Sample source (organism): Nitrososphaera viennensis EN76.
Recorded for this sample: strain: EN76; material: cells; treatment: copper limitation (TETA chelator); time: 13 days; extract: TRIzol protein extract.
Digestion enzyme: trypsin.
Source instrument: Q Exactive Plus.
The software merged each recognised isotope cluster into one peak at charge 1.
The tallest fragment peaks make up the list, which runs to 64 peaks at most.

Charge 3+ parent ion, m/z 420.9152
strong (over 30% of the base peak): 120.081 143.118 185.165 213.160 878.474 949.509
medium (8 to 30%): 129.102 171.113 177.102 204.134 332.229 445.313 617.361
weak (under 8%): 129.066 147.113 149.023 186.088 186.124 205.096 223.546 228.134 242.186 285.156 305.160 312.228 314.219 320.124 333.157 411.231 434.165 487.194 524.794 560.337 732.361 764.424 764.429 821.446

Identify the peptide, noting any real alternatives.
VLVAGGFGDLKGK, high

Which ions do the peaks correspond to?
185.165,a2
213.160,b2
949.509,y10
878.474,y9
143.118,internal VA-CO
120.081,imm. F
617.361,y6
171.113,internal VA
129.102,y1-H2O
204.134,y2
445.313,y4
177.102,internal GF-CO
332.229,y3
821.446,y8
129.066,internal AG
764.429,y7
242.186,internal LK
312.228,b3
186.088,internal AGG
524.794,y11++
411.231,y8++
320.124,internal FGD
186.124,y2-H2O
333.157,internal AGGF
560.337,y5
205.096,internal GF
285.156,internal VAGG
147.113,y1
228.134,internal VAG
314.219,y3-H2O

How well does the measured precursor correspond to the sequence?
Calc. m/z 420.9152, error 0.0 ppm.

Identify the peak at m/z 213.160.
m/z 213.160 is assigned as b2, that is, the first 2 residues (VL), charge 1+.

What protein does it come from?
Uncharacterized aminotransferase OR putativesoluble hydrogenase, small subunit (NVIE_011960, A0A060HFQ8), residues 320 to 332.